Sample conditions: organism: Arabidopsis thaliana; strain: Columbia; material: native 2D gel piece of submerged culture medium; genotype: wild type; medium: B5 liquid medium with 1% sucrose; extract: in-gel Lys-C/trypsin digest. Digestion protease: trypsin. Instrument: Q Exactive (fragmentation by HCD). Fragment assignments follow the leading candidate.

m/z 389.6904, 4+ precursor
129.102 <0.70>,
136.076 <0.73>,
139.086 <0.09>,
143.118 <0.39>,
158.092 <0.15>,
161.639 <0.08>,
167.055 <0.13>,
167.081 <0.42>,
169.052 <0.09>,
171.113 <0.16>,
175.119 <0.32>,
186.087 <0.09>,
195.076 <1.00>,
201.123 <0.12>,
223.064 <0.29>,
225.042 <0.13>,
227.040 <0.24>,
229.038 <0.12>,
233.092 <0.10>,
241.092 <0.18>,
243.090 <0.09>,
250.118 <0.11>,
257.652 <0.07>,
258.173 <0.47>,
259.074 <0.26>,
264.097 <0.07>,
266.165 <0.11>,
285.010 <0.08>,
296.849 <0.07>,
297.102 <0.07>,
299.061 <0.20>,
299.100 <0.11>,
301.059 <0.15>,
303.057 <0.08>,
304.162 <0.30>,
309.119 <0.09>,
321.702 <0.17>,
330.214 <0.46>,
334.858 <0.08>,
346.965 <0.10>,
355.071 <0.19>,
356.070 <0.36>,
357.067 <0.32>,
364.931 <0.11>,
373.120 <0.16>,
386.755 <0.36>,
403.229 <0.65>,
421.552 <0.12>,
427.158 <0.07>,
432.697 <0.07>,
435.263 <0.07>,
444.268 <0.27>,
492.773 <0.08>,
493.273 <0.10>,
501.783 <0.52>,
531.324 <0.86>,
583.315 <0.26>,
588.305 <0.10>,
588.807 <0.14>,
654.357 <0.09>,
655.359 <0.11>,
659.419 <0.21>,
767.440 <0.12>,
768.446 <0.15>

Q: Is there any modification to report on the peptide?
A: Yes, this peptide carries oxidation on M2.

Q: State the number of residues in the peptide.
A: Residue count: 12.

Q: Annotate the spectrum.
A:
* 175.119 = y1+
* 304.162 = y2+
* 403.229 = y3+
* 531.324 = y4+
* 266.165 = y4++
* 659.419 = y5+
* 330.214 = y5++
* 386.755 = y6++
* 258.173 = y6+++
* 444.268 = y7++
* 501.783 = y8++
* 334.858 = y8+++
* 583.315 = y9++
* 158.092 = y1-NH3+
* 257.652 = y4-NH3++
* 321.702 = y5-NH3++
* 435.263 = y7-H2O++
* 492.773 = y8-H2O++
* 493.273 = y8-NH3++
* 259.074 = b2-H2O+
* 373.120 = b3-H2O+
* 136.076 = Y immonium

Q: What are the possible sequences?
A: EM(ox)NYDDLKKVER
Confidence: very strong, 99%
Other contenders: none

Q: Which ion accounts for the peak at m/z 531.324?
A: m/z 531.324 = y4+; the last 4 residues (KVER), charge 1+.

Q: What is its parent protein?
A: Probable protein phosphatase 2C 68 (PP2C68, Q84JD5, Arabidopsis thaliana), residues 331 to 342; the same sequence is also encoded elsewhere (other genes: 3).

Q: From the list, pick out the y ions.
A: y1, y2, y3, y4, y5, y6, y7, y8 and y9.